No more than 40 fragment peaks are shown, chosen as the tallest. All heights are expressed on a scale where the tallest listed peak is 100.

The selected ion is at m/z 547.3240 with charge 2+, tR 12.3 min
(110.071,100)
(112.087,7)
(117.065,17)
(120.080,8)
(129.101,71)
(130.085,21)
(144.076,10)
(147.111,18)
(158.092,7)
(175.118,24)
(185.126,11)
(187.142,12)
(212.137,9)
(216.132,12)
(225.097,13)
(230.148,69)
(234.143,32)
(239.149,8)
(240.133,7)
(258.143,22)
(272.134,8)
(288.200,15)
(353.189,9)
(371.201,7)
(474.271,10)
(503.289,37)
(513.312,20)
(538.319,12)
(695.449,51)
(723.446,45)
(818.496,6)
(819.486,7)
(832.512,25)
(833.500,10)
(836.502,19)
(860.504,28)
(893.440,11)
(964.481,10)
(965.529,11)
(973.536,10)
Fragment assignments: 147.111: y1, 234.143: y2, 371.201: y3, 836.502: y7, 258.143: b2, 513.312: b4, 723.446: b6, 860.504: b7, 474.271: b8^2, 129.101: y1-H2O, 130.085: y1-NH3, 216.132: y2-H2O, 353.189: y3-H2O, 818.496: y7-H2O, 240.133: b2-H2O, 117.065: a1, 230.148: a2, 695.449: a6, 832.512: a7, 538.319: precursor-H2O^2, 225.097: HS internal, 110.071: H immonium, 112.087: R-NH3 immonium
Top hit: [+57.0215]-SLVRPLHSK - more likely than not
Measured neutral mass: 1092.633 Da

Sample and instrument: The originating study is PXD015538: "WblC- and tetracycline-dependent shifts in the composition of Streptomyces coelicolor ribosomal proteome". Sample source (organism): Streptomyces coelicolor A3(2). The sample: strain: A3(2); material: 70S ribosome fraction; genotype: wild type; treatment: untreated. Protease used: trypsin. Mass spectrometer Q Exactive, fragmentation HCD.